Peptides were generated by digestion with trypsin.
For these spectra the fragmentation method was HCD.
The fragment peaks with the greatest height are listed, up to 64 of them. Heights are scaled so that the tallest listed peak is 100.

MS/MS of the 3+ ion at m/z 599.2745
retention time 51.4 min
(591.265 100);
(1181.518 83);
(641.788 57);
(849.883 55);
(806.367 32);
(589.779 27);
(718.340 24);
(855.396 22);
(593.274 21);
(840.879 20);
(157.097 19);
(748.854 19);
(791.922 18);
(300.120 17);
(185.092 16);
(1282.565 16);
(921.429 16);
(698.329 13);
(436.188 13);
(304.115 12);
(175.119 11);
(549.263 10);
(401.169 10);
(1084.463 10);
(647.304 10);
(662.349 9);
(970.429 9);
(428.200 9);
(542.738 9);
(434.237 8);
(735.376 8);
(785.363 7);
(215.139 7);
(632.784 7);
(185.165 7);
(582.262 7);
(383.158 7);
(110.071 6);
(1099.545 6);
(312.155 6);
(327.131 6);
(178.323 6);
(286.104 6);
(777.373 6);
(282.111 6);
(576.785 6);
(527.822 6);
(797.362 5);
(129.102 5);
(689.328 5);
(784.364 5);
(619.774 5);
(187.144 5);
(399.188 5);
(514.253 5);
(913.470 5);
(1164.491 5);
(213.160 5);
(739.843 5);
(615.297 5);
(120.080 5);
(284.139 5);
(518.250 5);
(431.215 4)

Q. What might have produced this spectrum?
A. PSDTLTPNDHAC[Nethylmaleimide]LMR
Chance of being right: 99%

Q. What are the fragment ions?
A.
mz,ion
175.12,y1 +R
647.30,y4 +C[Nethylmaleimide]LM
718.34,y5 +A
855.40,y6 +H
428.20,y6 2+
970.43,y7 +D
1084.46,y8 +N
542.74,y8 2+
1181.52,y9 +P
591.27,y9 2+
1282.57,y10 +T
641.79,y10 2+
698.33,y11 2+ +L
748.85,y12 2+ +T
806.37,y13 2+ +D
849.88,y14 2+ +S
185.09,b2 +PS
300.12,b3 +D
401.17,b4 +T
514.25,b5 +L
615.30,b6 +T
1164.49,y9-NH3
582.26,y9-H2O 2+
632.78,y10-H2O 2+
689.33,y11-H2O 2+
739.84,y12-H2O 2+
797.36,y13-H2O 2+
840.88,y14-H2O 2+
282.11,b3-H2O
383.16,b4-H2O
157.10,a2
593.27,parent-H2O 3+
187.14,TL-CO internal
215.14,TL internal
286.10,SDT-H2O internal
304.12,SDT internal
327.13,PND internal
431.22,DTLT internal
110.07,H immonium

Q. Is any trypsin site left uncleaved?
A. No missed sites.